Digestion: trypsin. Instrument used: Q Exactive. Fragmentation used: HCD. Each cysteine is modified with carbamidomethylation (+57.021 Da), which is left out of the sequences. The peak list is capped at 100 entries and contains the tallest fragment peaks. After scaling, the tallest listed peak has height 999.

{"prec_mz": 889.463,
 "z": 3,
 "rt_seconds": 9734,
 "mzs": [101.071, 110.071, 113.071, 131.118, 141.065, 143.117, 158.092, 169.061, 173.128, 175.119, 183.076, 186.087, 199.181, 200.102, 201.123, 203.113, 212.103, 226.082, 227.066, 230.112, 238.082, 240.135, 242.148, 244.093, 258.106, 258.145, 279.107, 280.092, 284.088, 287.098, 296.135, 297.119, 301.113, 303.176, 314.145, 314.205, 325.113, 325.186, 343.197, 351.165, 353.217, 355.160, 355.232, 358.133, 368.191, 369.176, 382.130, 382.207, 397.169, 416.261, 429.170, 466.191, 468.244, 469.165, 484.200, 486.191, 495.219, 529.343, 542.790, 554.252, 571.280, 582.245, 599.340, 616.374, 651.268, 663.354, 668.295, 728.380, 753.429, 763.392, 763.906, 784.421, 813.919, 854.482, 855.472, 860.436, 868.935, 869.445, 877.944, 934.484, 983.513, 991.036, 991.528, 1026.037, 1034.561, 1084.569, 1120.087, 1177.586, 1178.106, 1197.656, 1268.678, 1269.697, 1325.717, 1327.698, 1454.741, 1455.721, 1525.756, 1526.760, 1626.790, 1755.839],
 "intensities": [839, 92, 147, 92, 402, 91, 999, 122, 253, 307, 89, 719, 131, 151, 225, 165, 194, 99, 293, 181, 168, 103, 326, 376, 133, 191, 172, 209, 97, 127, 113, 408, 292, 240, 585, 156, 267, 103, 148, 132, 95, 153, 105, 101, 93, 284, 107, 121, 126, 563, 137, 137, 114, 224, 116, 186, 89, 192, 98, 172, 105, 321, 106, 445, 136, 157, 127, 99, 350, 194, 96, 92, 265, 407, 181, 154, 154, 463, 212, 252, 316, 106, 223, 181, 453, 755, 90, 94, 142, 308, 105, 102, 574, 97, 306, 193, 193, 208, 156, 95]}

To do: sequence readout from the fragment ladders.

Neutral mass 2665.367 Da (precursor m/z 889.463, 3+).

Reading the y ions from the C-terminus, with water plus a proton (19.018) as the start:
y1 175.119: +156.101 = R
y2 303.176: +128.057 = Q
y3 416.261: +113.085 = L/I
y4 529.343: +113.082 = L/I
y5 616.374: +87.031 = S
y6 753.429: +137.055 = H
y7 854.482: +101.053 = T
y8 983.513: +129.031 = E
y9 1084.569: +101.056 = T
y10 1197.656: +113.087 = L/I
y11 1268.678: +71.022 = A
y12 1325.717: +57.039 = G
y13 1454.741: +129.024 = E
What is left from the last y ion to MH+: 1211.63 = a gap (residues unknown)

b ions, from the N-terminus, starting at a proton (1.007):
b2 186.087: +185.080 = maybe A + N, or G + Q; order not shown
b3 314.145: +128.058 = Q
b4 429.170: +115.025 = D
b5 486.191: +57.021 = G

b 486.191 plus y 1454.741 differs from the neutral mass plus two protons by 726.45 = a gap (residues unknown)

Sequence with mass gaps: [gap 185.080]QDG[gap 726.45]EGALTETHSLLQR. Any L could be I.

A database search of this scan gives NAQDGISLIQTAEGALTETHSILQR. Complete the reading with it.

- NA: calculated 185.080, observed 185.080
- ISLIQTA: calculated 726.428, observed 726.45
Total: 2665.367 Da calculated, 2665.367 Da from the precursor.

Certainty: 99%
Peaks accounted for: 175.119: y1, 303.176: y2, 416.261: y3, 529.343: y4, 616.374: y5, 753.429: y6, 854.482: y7, 983.513: y8, 1084.569: y9, 542.790: y9++, 1197.656: y10, 599.340: y10++, 1268.678: y11, 1325.717: y12, 663.354: y12++, 1454.741: y13, 763.392: y14++, 813.919: y15++, 877.944: y16++, 934.484: y17++, 991.036: y18++, 1034.561: y19++, 186.087: b2, 314.145: b3, 429.170: b4, 486.191: b5, 868.935: y16-H2O++, 869.445: y16-NH3++, 1026.037: y19-NH3++, 169.061: b2-NH3, 296.135: b3-H2O, 297.119: b3-NH3, 469.165: b5-NH3, 582.245: b6-NH3, 668.295: b7-H2O, 158.092: a2, 173.128: IS-CO internal, 200.102: AQ internal, 201.123: IS internal, 212.103: QT-H2O internal, 230.112: QT internal, 240.135: GIS-H2O internal, 242.148: IQ internal, 244.093: QD internal, 258.106: AEG internal, 258.145: GIS internal, 301.113: QDG internal, 314.205: ISL internal, 325.186: IQT-H2O internal, 343.197: IQT internal, 355.232: LIQ internal, 101.071: immonium Q, 110.071: immonium H